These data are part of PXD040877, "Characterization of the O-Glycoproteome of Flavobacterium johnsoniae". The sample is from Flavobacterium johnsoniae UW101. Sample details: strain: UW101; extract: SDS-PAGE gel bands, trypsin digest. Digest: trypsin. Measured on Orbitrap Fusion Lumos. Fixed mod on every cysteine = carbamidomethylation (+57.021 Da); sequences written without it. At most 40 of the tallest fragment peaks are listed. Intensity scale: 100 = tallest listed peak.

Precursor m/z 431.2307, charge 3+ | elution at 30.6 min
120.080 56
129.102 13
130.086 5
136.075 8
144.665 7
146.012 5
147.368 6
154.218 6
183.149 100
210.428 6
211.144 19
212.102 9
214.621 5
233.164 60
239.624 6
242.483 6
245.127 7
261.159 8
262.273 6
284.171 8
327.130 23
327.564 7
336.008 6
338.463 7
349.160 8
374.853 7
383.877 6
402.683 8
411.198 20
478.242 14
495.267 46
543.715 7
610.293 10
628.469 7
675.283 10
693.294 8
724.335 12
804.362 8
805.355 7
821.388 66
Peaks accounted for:
m/z 284.17: y2
m/z 495.27: y4
m/z 610.29: y5
m/z 724.34: y6
m/z 821.39: y7
m/z 411.20: y7^2
m/z 261.16: b2
m/z 129.10: y1-H2O
m/z 130.09: y1-NH3
m/z 478.24: y4-NH3
m/z 239.62: y4-NH3^2
m/z 804.36: y7-NH3
m/z 402.68: y7-NH3^2
m/z 233.16: a2
m/z 183.15: internal-PI-CO
m/z 211.14: internal-PI
m/z 212.10: internal-PN
m/z 245.13: internal-FP
m/z 327.13: internal-PND
m/z 349.16: internal-PNH
m/z 675.28: internal-PNDPNH
m/z 120.08: Imm-F
Top hit: IFPIPNDPNHK, 99%
Modified residues: none
Calculated monoisotopic mass: 1290.6721 Da
Bond coverage: 6 of 10
From protein: Cytochrome c assembly protein (Fjoh_2951, A5FFP0)
Organism: Flavobacterium johnsoniae
Precursor neutral mass: 1290.670 Da
Order taken from the database: I1-F2, P3-I4, P8-N9, H10-K11